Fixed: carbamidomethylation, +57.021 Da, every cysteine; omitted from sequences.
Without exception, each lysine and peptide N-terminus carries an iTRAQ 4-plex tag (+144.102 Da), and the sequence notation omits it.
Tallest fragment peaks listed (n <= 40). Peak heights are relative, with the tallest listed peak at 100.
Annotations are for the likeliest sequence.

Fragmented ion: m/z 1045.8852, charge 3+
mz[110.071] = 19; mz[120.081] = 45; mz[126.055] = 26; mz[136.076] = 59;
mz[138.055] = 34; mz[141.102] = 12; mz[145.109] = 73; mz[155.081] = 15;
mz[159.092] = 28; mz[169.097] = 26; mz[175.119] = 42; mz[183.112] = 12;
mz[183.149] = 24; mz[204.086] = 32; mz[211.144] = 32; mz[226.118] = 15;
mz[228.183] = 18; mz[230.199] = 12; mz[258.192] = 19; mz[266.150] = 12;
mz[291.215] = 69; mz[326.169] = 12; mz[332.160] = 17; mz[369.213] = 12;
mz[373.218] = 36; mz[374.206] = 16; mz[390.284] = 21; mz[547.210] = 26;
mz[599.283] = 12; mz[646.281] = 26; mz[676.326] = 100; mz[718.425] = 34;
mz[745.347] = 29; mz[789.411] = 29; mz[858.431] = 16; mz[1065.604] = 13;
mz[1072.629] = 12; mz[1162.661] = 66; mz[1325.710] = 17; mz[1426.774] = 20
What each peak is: 136.076 -> Y immonium, 145.109 -> tag ion, 175.119 -> y1, 230.199 -> a1, 258.192 -> b1, 332.160 -> internal-YPA, 373.218 -> b2, 374.206 -> internal-YLP, 676.326 -> b5, 718.425 -> y6, 789.411 -> b6, 1065.604 -> y9, 1162.661 -> y10, 1325.710 -> y11, 1426.774 -> y12
Peptide: LDSTDIYNELKETYPAYLPLYVAR
Estimated confidence: 90%
Modified residues: only the fixed ones
Elemental formula: C140[13C]6H223N31[15N]2O43
Error: -2.6 ppm
Share of listed intensity explained: 48%
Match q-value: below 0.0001
Source protein: Tripeptidyl-peptidase 2 (Tpp2, Q64514)
Position in protein: 1049-1072
Measured neutral mass: 3134.634 Da
Residues the ladder does not order: S3-D5, Y7-E12, A16-L18, P19-A23

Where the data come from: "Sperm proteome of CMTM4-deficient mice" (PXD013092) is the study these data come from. The sample was sourced from Mus musculus. Experimental condition: material: sperm; itraq mix: Cmtm4 knockout and wild type. The enzyme used for digestion was trypsin. Spectra were acquired on Q Exactive.